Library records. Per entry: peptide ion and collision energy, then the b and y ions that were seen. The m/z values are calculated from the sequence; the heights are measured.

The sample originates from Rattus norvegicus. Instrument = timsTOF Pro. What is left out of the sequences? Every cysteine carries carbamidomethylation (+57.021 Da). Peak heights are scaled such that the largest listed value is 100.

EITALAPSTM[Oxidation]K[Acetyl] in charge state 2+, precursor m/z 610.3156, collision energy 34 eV
243.134 28 b2
336.159 21 y2
344.182 30 b3
415.219 29 b4
437.206 21 y3
524.238 16 y4
528.303 25 b5
599.340 24 b6
621.291 100 y5
692.328 47 y6
696.393 10 b7
783.425 14 b8
805.412 8 y7
876.450 15 y8
884.472 12 b9
977.497 18 y9
1031.508 10 b10

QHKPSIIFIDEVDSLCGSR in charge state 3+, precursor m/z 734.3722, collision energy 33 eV
319.172 57 y3
402.740 65 b7++
476.274 75 b8++
479.203 49 y4
532.816 55 b9++
590.330 40 b10++
592.287 40 y5
625.788 43 y11++
654.851 100 b11++
679.319 44 y6
691.389 38 b6
704.385 40 b12++
755.864 38 y13++
761.899 25 b13++
794.346 90 y7
804.473 37 b7
805.415 53 b14++
893.415 19 y8
951.541 47 b8
1022.457 40 y9
1037.025 14 y18++
1064.625 23 b9
1137.484 42 y10
1250.568 13 y11
1397.637 37 y12

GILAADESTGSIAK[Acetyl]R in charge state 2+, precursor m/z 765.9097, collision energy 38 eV
284.197 79 b3
345.224 29 y2
355.234 67 b4
416.262 67 y3
426.271 84 b5
529.346 51 y4
541.298 22 b6
616.378 33 y5
670.341 45 b7
673.399 82 y6
757.373 23 b8
774.447 82 y7
858.420 22 b9
861.479 100 y8
915.442 33 b10
990.521 50 y9
1002.474 27 b11
1105.548 40 y10
1115.558 25 b12
1176.585 67 y11
1247.623 22 y12
1356.701 24 b14
1360.707 19 y13

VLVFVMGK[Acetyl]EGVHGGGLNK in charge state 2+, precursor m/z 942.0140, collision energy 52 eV
213.160 87 b2
261.156 79 y2
312.228 47 b3
374.240 45 y3
431.261 34 y4
459.297 75 b4
488.283 50 y5
545.304 66 y6
558.365 25 b5
682.363 47 y7
689.405 38 b6
746.427 52 b7
781.432 65 y8
838.453 100 y9
967.496 51 y10
1045.575 84 b9
1137.601 45 y11
1194.623 61 y12
1201.665 45 b11
1325.663 57 y13
1424.731 35 y14
1509.788 17 b15
1571.800 43 y15
1670.868 45 y16

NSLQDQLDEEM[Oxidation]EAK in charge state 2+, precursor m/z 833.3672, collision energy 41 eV
315.166 96 b3
443.225 66 b4
494.228 87 y4
558.252 74 b5
623.271 70 y5
686.310 88 b6
752.313 100 y6
867.340 36 y7
980.424 82 y8
1108.483 27 y9
1223.510 46 y10
1351.568 53 y11

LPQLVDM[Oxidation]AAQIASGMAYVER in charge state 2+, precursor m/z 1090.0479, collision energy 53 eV
304.162 51 y2
339.203 59 b3
403.230 59 y3
452.287 11 b4
551.355 100 b5
637.330 24 y5
666.382 89 b6
825.392 26 y7
912.424 58 y8
983.461 40 y9
1096.546 26 y10
1224.604 62 y11

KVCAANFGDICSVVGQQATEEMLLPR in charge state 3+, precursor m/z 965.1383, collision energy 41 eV
272.172 49 y2
385.256 78 y3
498.340 61 y4
538.763 76 b10++
594.308 90 y10++
629.380 11 y5
644.318 58 b6
658.337 69 y11++
711.829 84 b13++
736.382 100 y13++
758.423 46 y6
761.363 31 b14++
789.874 41 b15++
791.387 48 b7
829.433 80 y15++
853.903 66 b16++
887.466 39 y7
917.932 65 b17++
963.435 31 b9
965.990 8 y17++
988.513 63 y8
1059.550 39 y9
1187.609 36 y10
1218.088 56 y22++
1311.622 33 b24++
1372.689 24 y12
1521.719 8 b14
1578.740 54 b15

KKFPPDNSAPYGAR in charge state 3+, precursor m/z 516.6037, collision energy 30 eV
282.150 29 y5++
303.178 13 y3
466.241 17 y4
493.259 29 b9++
501.318 26 b4
563.294 100 y5
572.773 36 y11++
634.331 24 y6
713.398 12 b6
721.363 24 y7
835.406 37 y8
914.473 24 b8
985.510 11 b9
1047.485 27 y10

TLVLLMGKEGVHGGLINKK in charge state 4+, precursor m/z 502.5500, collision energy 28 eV
215.139 53 b2
314.207 32 b3
427.292 32 b4
502.335 46 y4
640.378 56 y12++
668.888 100 y13++
671.416 54 b6
672.440 23 y6
734.409 56 y14++
790.951 69 y15++
847.493 42 y16++
1022.611 63 y10

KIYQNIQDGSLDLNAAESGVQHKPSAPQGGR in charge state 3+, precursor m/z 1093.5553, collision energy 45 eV
242.186 100 b2
514.273 54 y5
688.346 9 b12++
769.395 91 y8
1138.573 65 y23++
1162.608 55 y11
1260.115 49 y25++
1437.708 68 y28++

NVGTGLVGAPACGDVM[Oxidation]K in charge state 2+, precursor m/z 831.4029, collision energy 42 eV
214.119 39 b2
294.148 46 y2
372.188 45 b4
429.209 8 b5
508.244 75 y4
542.293 100 b6
565.265 35 y5
641.362 67 b7
698.383 26 b8
725.296 25 y6
769.420 57 b9
796.333 87 y7
893.386 37 y8
937.510 7 b11
964.423 20 y9
1021.444 29 y10
1120.513 31 y11
1290.618 26 y13